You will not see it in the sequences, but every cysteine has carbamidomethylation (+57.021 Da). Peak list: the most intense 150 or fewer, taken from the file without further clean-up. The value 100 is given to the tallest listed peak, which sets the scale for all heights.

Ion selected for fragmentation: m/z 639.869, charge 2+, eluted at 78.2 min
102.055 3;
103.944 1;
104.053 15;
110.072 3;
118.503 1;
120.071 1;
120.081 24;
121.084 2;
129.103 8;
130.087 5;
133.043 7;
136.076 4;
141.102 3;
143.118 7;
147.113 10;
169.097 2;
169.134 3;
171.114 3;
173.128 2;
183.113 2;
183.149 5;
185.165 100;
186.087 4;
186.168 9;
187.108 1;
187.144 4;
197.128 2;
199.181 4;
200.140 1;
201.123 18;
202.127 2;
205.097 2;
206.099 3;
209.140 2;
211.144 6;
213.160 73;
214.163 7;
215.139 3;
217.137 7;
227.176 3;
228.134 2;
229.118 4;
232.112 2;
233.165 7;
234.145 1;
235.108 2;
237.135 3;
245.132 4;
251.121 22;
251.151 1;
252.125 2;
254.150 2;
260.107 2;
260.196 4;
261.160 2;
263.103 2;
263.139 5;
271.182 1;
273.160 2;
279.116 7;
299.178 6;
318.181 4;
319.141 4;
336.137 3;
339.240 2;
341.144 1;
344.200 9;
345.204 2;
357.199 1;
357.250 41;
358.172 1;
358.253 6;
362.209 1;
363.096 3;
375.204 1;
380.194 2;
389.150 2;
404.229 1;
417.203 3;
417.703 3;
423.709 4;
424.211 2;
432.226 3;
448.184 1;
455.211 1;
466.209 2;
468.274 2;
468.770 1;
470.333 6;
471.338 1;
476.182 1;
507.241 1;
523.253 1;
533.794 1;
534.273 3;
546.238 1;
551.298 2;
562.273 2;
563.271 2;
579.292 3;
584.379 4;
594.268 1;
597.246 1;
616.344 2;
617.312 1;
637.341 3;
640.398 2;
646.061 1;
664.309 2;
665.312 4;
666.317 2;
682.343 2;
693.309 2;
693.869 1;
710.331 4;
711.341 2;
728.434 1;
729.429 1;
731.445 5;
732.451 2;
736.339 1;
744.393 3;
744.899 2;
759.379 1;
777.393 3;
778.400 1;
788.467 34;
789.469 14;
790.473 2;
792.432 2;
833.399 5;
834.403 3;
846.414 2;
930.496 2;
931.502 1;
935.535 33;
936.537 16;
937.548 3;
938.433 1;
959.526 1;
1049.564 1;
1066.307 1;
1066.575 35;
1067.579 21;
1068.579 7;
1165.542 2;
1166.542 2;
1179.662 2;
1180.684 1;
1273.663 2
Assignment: VIMFGFNLPIK, 0.99
Modifications: none
Formula: C63H99N13O13S
Calculated monoisotopic mass: 1277.7206 Da
Bonds covered: 10 of 10
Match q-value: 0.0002
Protein: PAT complex subunit CCDC47 (PSYICH_LOCUS7233, A0A9P0CTK5)
Position in protein: 340-350
Species: Psylliodes chrysocephalus
Neutral mass: 1277.723 Da
Ion assignments:
185.165 a2
213.160 b2
357.250 y3
1066.575 y9
788.467 y7
935.535 y8
120.081 immonium F
251.121 int MF-CO
1067.579 y9 M+1
936.537 y8 M+1
104.053 immonium M
789.469 y7 M+1
147.113 y1
344.200 b3
186.168 a2 M+1
129.103 y1-H2O
217.137 int IM-CO
214.163 b2 M+1
279.116 int MF
1068.579 y9 M+2
358.253 y3 M+1
470.333 y4
211.144 int LP
731.445 y6
183.149 int LP-CO
130.087 y1-NH3
319.141 int GFN
260.196 y2
584.379 y5
245.132 int IM
937.548 y8 M+2
336.137 int MFG
432.226 int GFNL
790.473 y7 M+2
339.240 y3-H2O
468.274 y8++
121.084 immonium F M+1
1179.662 y10
252.125 int MF-CO M+1
732.451 y6 M+1
205.097 int FG
466.209 int FGFN
228.134 int NL
345.204 b3 M+1
200.140 int NL-CO
533.794 y9++
471.338 y4 M+1
375.204 int FNL

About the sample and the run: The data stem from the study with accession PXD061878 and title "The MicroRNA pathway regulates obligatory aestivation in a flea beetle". Species: Psylliodes chrysocephalus. The sample: material: whole body, adult females (pool of 4). The protease used was trypsin. Note that the data were acquired on Q Exactive with HCD fragmentation.